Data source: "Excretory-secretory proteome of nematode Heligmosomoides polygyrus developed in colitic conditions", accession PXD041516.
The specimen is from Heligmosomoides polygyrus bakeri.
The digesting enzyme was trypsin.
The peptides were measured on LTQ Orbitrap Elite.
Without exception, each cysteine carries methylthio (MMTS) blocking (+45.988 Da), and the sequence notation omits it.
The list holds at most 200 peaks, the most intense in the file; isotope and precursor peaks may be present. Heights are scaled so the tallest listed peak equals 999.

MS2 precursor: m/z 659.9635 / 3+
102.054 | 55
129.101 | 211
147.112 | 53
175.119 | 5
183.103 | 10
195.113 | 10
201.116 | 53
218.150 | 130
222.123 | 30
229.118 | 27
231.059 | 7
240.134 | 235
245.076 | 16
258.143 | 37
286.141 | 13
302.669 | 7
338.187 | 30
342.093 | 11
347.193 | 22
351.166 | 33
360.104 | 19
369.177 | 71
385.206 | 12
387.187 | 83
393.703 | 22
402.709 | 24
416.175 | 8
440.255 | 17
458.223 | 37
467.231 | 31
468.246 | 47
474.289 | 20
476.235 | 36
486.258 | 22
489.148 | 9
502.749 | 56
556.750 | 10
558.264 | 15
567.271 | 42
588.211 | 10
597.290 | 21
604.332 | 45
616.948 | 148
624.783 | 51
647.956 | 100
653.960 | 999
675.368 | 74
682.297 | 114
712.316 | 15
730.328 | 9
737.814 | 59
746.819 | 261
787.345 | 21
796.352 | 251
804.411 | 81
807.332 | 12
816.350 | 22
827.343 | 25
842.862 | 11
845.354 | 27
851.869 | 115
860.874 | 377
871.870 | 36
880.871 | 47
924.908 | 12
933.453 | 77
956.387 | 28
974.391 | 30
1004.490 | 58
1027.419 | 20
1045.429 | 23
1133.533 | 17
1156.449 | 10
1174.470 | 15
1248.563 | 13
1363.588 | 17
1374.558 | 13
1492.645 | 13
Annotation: 102.054 -> a1, 129.101 -> y1-H2O, 147.112 -> y1, 218.150 -> y2, 229.118 -> int. EV, 240.134 -> b2-H2O, 245.076 -> int. ED, 258.143 -> b2, 302.669 -> y5^2, 338.187 -> y6^2, 342.093 -> int. EDD-H2O, 347.193 -> y3, 360.104 -> int. EDD, 369.177 -> b3-H2O, 387.187 -> b3, 393.703 -> y7-H2O^2, 402.709 -> y7^2, 458.223 -> y4-H2O, 467.231 -> y8^2, 468.246 -> b4-H2O, 476.235 -> y4, 486.258 -> b4, 489.148 -> int. EDDE, 502.749 -> y9^2, 558.264 -> y10-H2O^2, 567.271 -> y10^2, 597.290 -> b5-H2O, 604.332 -> y5, 616.948 -> y16^3, 624.783 -> y11^2, 653.960 -> precursor-H2O^3, 675.368 -> y6, 682.297 -> y12^2, 712.316 -> b6-H2O, 730.328 -> b6, 737.814 -> y13-H2O^2, 746.819 -> y13^2, 787.345 -> y14-H2O^2, 796.352 -> y14^2, 804.411 -> y7, 816.350 -> b14^2, 827.343 -> b7-H2O, 845.354 -> b7, 851.869 -> y15-H2O^2, 860.874 -> y15^2, 871.870 -> b15-H2O^2, 880.871 -> b15^2, 933.453 -> y8, 956.387 -> b8-H2O, 974.391 -> b8, 1004.490 -> y9, 1027.419 -> b9-H2O, 1045.429 -> b9, 1133.533 -> y10, 1174.470 -> b10, 1248.563 -> y11, 1363.588 -> y12, 1374.558 -> b12
Rank 1: EKEVEDDEAEEAKEEAK
ID confidence: 99%
Competing matches: none found
PTMs: none
Calculated monoisotopic mass: 1976.8698 Da
Matched intensity: 92%
Bonds covered: 16 of 16
Protein: Heat shock protein 90 (HPBE_LOCUS7885, A0A183FL08)
Position in protein: 220-236
Protein's organism: Heligmosomoides polygyrus
Stretches of unproven order: none